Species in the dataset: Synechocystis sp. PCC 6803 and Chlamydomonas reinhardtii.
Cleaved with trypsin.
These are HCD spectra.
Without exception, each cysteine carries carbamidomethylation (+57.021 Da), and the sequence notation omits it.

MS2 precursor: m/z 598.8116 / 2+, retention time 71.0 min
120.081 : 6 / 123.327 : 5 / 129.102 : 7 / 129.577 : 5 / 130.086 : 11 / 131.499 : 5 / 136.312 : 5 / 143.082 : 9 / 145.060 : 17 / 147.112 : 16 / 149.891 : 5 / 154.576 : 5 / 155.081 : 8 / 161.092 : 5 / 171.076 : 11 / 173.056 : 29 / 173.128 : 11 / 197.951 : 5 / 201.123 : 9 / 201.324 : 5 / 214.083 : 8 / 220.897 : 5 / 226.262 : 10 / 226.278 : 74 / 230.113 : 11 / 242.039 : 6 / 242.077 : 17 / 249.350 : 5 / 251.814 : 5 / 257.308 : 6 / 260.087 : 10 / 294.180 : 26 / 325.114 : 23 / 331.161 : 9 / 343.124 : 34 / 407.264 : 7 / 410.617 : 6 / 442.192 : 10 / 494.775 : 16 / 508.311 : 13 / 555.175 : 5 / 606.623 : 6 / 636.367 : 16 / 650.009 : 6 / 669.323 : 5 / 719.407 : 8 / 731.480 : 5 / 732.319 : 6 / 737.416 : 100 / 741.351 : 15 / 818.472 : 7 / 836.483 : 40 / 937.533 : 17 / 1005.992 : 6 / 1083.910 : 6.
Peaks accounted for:
147.112	y(1)
294.180	y(2)
407.264	y(3)
508.311	y(4)
636.367	y(5)
737.416	y(6)
836.483	y(7)
937.533	y(8)
173.056	b(2)
260.087	b(3)
129.102	y(1)-H2O
130.086	y(1)-NH3
719.407	y(6)-H2O
818.472	y(7)-H2O
242.077	b(3)-H2O
343.124	b(4)-H2O
442.192	b(5)-H2O
145.060	a(2)
173.128	TV-CO internal
201.123	TV internal
230.113	TQ internal
331.161	TQT internal
120.081	immonium F
Best candidate: DGSTVTQTLFK
Assignment confidence: high
Alternative assignments: nothing close
Modified residues: none
Error: +0.1 ppm
Matched intensity: 59%
Protein's organism: Chlamydomonas reinhardtii
Residues whose order the peaks leave open: D1-G2